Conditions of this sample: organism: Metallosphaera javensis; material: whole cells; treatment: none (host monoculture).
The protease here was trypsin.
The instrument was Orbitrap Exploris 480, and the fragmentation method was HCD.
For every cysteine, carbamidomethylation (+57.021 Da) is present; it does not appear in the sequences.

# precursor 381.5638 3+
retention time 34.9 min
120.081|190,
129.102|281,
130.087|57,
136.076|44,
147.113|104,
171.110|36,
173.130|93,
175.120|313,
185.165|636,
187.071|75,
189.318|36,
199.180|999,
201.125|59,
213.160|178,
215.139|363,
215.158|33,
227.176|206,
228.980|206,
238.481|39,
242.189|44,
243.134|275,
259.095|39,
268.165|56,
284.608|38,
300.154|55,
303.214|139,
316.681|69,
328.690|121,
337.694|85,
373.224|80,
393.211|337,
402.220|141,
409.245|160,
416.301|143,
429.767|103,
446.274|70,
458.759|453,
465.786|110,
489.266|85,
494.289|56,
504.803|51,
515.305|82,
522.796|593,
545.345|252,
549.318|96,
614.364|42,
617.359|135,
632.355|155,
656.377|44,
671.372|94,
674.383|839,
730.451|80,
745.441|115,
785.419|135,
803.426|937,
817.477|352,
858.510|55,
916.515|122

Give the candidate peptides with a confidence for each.
LLLEEEIKR [99%]

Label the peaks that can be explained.
a2 = 199.180, y6 = 803.426, y5 = 674.383, y7++ = 458.759, int. LE-CO = 215.139, y6-H2O++ = 393.211, y1 = 175.120, int. LE = 243.134, y4 = 545.345, b2 = 227.176, y3 = 416.301, y6++ = 402.220, y2 = 303.214, y6-H2O = 785.419, y7 = 916.515, y5-H2O++ = 328.690, y5++ = 337.694, y8++ = 515.305, y5-H2O = 656.377, int. IK = 242.189, int. EE = 259.095
Probable second peptide in the scan: IVISLKDNIK (3+), giving y1 = 147.113, b2 = 213.160, y4 = 489.266, y5 = 617.359, y6 = 730.451, y7 = 817.477